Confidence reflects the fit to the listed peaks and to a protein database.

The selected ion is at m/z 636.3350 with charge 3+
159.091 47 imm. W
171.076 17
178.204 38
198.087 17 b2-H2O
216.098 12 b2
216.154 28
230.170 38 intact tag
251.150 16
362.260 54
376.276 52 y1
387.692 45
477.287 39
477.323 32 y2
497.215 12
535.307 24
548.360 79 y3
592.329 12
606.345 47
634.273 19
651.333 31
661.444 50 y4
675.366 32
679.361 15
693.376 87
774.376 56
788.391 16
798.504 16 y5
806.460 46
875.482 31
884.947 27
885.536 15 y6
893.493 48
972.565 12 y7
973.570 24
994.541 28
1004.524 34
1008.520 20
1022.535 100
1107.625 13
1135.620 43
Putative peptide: QSMWTSTISSHLATK(tmt)
Match probability: 0.99
Mods: a TMT 6/10/11-plex tag on K15
Precursor error: +0.5 ppm
Explained intensity: 27%
Bonds covered: 8 of 14
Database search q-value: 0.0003
Observed mass: 1905.983 Da
Order not fixed by the main ion series: Q1-S2, M3-I8

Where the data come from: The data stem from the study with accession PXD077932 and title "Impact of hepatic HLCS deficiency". The sample under study is from Mus musculus. Conditions of this sample: run type: fraction series; material: liver; genotype: Hlcs floxed; time: 24 h fasted; tmt mix: eGFP-injected control and iCre-injected Hlcs liver knockout; fraction: 5. Peptides were generated by digestion with trypsin. Instrument: Orbitrap Fusion Lumos, HCD.